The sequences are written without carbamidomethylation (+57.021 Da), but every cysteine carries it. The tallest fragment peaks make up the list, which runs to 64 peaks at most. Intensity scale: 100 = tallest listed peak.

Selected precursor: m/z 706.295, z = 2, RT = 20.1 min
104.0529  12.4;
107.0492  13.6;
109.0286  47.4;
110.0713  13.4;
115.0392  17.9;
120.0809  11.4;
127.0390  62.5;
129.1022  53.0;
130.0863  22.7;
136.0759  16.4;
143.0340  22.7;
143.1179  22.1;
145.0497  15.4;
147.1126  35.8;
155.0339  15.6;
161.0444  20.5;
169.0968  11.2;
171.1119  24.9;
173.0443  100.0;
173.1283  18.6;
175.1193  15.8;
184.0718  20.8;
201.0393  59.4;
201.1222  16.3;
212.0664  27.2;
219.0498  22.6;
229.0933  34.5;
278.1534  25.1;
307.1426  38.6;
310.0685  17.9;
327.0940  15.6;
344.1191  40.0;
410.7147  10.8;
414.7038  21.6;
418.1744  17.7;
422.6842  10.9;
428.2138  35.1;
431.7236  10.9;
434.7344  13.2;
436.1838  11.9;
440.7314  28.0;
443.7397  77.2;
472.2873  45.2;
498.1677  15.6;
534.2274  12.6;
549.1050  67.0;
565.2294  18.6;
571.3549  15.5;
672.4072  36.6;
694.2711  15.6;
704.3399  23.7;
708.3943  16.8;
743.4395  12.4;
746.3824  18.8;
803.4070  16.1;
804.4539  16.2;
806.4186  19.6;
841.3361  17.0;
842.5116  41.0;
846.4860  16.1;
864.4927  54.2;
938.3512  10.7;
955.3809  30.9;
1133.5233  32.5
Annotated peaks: {"imm. F": 120.0809, "y1-H2O": 129.1022, "y1-NH3": 130.0863, "y1": 147.1126, "b2-NH3": 212.0664, "b2": 229.0933, "y2": 307.1426, "b3-NH3": 327.0940, "b3": 344.1191, "y3-H2O": 418.1744, "y3": 436.1838, "y4": 565.2294, "y5": 694.2711, "y6": 841.3361, "y7-NH3": 938.3512, "y7": 955.3809}
Best candidate: NNDINFEEECK
Assignment confidence: 0.99
Mods: only the fixed ones
Elemental formula: C57H86N16O24S
Calculated mass: 1410.5722 Da
Taxon: Plasmodium falciparum
Stretches of unproven order: none

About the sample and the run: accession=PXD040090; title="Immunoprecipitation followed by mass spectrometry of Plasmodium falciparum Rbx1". The sample analysed here came from Plasmodium falciparum 3D7. Digest: trypsin. Peptides were fragmented with HCD and the spectra were recorded on Q Exactive HF.